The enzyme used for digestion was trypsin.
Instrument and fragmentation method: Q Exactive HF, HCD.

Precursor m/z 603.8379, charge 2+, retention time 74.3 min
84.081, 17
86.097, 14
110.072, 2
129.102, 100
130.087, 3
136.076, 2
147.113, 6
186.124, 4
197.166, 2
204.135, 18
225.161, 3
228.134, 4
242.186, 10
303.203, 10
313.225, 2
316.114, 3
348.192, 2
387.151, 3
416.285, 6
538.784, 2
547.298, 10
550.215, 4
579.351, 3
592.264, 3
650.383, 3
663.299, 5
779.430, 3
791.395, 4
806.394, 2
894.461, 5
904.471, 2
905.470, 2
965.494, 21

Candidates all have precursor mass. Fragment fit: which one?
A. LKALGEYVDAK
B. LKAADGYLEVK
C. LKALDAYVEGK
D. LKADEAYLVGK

(D)
How many b and y ions match? 6 for A, 6 for B, 7 for C and 14 for D.

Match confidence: confident, 99%
Labelled peaks: y(1)+ at 147.113, y(2)+ at 204.135, y(3)+ at 303.203, y(4)+ at 416.285, y(5)+ at 579.351, y(6)+ at 650.383, y(7)+ at 779.430, y(8)+ at 894.461, y(9)+ at 965.494, y(10)++ at 547.298, b(2)+ at 242.186, b(3)+ at 313.225, b(7)+ at 791.395, b(8)+ at 904.471, y(1)-H2O+ at 129.102, y(1)-NH3+ at 130.087, y(2)-H2O+ at 186.124, y(10)-NH3++ at 538.784, b(2)-NH3+ at 225.161, internal ADE at 316.114, internal AYL at 348.192, internal ADEA at 387.151, Imm-K-NH3 at 84.081, Imm-L/I at 86.097, Imm-Y at 136.076